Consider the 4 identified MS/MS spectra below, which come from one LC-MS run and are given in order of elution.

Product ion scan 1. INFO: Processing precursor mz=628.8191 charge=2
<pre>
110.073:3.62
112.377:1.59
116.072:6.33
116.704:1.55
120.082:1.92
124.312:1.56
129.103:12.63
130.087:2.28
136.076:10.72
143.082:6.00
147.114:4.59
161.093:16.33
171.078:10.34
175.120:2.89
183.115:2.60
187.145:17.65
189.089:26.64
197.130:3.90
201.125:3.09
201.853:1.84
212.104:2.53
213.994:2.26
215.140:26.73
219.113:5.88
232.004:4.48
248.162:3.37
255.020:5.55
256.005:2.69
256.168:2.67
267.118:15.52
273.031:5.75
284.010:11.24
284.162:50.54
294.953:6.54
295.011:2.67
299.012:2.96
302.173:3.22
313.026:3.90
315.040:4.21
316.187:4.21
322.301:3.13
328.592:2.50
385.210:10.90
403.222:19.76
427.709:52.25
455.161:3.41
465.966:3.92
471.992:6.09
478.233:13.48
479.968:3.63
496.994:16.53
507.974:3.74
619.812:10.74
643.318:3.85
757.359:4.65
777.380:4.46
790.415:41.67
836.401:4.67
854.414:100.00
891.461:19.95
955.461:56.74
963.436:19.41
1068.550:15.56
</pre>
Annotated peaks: 147.114 (y1); 248.162 (y2); 643.318 (y5); 757.359 (y6); 854.414 (y7); 427.709 (y7++); 955.461 (y8); 478.233 (y8++); 1068.550 (y9); 189.089 (b2); 302.173 (b3); 403.222 (b4); 129.103 (y1-H2O); 130.087 (y1-NH3); 790.415 (y7-CH4SO); 836.401 (y7-H2O); 891.461 (y8-CH4SO); 171.078 (b2-H2O); 284.162 (b3-H2O); 385.210 (b4-H2O); 161.093 (a2); 619.812 (p-H2O++); 187.145 (internal-TI-CO); 197.130 (internal-TI-H2O); 212.104 (internal-PN); 215.140 (internal-TI); 316.187 (internal-TIT); 120.082 (Imm-F)
Putative peptide: STITPNM(ox)TFTK
ID confidence: 0.99

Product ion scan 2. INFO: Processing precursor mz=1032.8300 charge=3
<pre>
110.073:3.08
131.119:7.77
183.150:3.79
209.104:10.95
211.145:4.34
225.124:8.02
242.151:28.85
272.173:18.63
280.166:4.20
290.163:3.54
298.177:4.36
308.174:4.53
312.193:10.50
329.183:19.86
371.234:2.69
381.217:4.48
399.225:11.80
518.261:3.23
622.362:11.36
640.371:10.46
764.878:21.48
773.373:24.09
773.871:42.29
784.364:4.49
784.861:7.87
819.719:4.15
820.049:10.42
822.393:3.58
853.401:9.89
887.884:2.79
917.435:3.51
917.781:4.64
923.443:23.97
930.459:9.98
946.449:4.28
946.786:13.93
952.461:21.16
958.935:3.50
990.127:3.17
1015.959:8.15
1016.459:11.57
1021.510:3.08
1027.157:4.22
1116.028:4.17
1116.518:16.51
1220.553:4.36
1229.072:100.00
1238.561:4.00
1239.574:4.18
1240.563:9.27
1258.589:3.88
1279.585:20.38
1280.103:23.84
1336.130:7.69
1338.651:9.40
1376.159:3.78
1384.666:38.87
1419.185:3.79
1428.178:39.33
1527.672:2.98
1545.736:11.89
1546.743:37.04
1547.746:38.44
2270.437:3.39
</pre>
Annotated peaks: 272.173 (y2); 930.459 (y8); 764.878 (y13++); 822.393 (y14++); 958.935 (y17++); 1015.959 (y18++); 1116.028 (y20++); 1229.072 (y22++); 1279.585 (y23++); 1336.130 (y24++); 1384.666 (y25++); 923.443 (y25+++); 1428.178 (y26++); 242.151 (b2); 329.183 (b3); 640.371 (b6); 1220.553 (y22-NH3++); 1376.159 (y25-NH3++); 1419.185 (y26-H2O++); 225.124 (b2-NH3); 622.362 (b6-H2O); 1239.574 (b23-NH3++); 1027.157 (p-NH3+++); 183.150 (internal-PL-CO); 211.145 (internal-PL); 280.166 (internal-SPL-H2O); 298.177 (internal-SPL); 312.193 (internal-PLT); 399.225 (internal-SPLT); 1016.459 (y18++ isotope)
Putative peptide: LQSPLTPESINGTDDERTPDVTQNSEPR
ID confidence: 0.90

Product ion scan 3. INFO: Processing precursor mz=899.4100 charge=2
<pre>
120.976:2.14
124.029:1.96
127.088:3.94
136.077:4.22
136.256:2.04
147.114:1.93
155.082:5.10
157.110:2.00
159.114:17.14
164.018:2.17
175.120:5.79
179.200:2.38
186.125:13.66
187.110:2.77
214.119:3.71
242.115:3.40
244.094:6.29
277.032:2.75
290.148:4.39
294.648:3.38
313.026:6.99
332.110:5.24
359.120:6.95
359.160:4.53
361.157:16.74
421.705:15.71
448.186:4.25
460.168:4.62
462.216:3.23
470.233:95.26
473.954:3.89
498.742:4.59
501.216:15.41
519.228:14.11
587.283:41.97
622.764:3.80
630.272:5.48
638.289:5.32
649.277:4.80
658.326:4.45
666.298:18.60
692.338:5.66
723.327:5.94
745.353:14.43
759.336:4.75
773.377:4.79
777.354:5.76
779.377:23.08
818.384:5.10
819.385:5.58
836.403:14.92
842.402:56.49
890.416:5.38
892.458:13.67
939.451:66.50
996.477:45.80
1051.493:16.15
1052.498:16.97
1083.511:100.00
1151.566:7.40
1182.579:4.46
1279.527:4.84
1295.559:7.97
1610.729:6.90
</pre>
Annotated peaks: 175.120 (y1); 290.148 (y2); 587.283 (y5); 658.326 (y6); 745.353 (y7); 842.402 (y8); 421.705 (y8++); 939.451 (y9); 470.233 (y9++); 996.477 (y10); 498.742 (y10++); 1083.511 (y11); 1182.579 (y12); 157.110 (y1-H2O); 890.416 (p-H2O++); 127.088 (internal-GP-CO); 155.082 (internal-GP); 159.114 (internal-VS-CO); 187.110 (internal-VS); 242.115 (internal-SGP); 244.094 (internal-DQ); 332.110 (internal-TDD); 359.120 (internal-DDQ); 460.168 (internal-TDDQ)
Putative peptide: (carb)-LTDDQVSGPPSAPAEDR
ID confidence: 0.90

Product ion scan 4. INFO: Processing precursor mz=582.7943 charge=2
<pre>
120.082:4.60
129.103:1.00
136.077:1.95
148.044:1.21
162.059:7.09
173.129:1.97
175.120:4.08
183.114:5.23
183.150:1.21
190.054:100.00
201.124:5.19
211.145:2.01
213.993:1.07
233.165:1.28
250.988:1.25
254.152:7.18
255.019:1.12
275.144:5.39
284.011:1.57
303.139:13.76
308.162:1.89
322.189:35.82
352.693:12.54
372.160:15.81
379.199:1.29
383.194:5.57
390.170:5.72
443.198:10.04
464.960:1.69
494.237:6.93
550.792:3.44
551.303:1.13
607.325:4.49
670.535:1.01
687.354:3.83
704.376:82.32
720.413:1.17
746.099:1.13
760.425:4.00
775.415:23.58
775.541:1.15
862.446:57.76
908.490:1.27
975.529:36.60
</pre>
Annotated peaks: 175.120 (y1); 322.189 (y2); 494.237 (y4); 607.325 (y5); 704.376 (y6); 352.693 (y6++); 775.415 (y7); 862.446 (y8); 975.529 (y9); 190.054 (b1); 303.139 (b2); 390.170 (b3); 687.354 (y6-NH3); 372.160 (b3-H2O); 443.198 (b4-H2O); 162.059 (a1); 275.144 (a2); 550.792 (p-CH4SO++); 173.129 (internal-IS-CO); 183.114 (internal-IS-H2O); 183.150 (internal-PL-CO); 201.124 (internal-IS); 211.145 (internal-PL); 383.194 (internal-PLGD); 120.082 (Imm-F)
Putative peptide: (ac)-M(ox)ISAPLGDFR
ID confidence: 0.99

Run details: The sample was sourced from Homo sapiens. The fragmentation method was HCD.